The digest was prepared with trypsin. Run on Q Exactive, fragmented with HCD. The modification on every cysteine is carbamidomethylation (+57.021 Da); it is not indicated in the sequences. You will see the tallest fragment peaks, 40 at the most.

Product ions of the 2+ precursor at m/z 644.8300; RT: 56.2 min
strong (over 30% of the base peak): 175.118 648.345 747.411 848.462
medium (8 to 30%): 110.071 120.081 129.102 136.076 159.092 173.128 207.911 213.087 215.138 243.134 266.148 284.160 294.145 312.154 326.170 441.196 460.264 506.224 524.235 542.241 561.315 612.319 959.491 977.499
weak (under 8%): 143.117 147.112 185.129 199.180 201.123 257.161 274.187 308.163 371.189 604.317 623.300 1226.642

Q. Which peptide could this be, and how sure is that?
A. [Gln->pyro-Glu]-QSLETVSTWVR
Conf.: confident, 99%

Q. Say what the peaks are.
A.
648.345,y5
848.462,y7
747.411,y6
175.118,y1
524.235,b5-H2O
561.315,y4
312.154,b3
294.145,b3-H2O
243.134,int(LE)
460.264,y3
542.241,b5
977.499,y8
159.092,imm W
173.128,int(SL-CO)
441.196,b4
284.160,a3
959.491,y8-H2O
215.138,int(LE-CO)
201.123,int(SL)
257.161,y2-NH3
623.300,b6-H2O
274.187,y2

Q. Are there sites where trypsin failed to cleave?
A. None present.